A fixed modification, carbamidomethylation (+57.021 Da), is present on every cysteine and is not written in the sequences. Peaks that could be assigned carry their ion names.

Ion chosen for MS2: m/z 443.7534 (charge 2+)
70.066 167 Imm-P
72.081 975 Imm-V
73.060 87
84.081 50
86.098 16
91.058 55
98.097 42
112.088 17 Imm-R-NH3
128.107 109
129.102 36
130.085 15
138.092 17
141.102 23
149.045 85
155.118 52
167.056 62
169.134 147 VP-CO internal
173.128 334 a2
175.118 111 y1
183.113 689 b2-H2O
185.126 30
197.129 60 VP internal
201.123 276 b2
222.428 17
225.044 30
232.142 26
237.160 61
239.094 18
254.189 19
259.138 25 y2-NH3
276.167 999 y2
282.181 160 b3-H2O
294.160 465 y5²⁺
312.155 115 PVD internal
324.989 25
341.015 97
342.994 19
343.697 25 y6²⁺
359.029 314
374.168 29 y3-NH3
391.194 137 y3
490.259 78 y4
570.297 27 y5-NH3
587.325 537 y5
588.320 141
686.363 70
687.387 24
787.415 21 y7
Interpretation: VTVPVDTR (very strong, 99%)
PTMs: none
Molecular formula: C38H67N11O13
Backbone bonds with an ion: 7 of 7
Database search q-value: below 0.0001
Protein: Capsular polysaccharide biosynthesis protein CpsC (cpsC, Q97SJ6)
Residues: 114-121
Neutral mass: 885.492 Da

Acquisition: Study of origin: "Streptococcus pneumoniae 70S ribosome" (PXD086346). The sample was prepared from Streptococcus pneumoniae TIGR4. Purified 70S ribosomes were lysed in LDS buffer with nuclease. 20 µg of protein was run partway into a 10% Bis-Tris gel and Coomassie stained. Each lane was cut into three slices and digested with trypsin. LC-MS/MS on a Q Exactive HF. Digestion: trypsin. The instrument used was Q Exactive HF.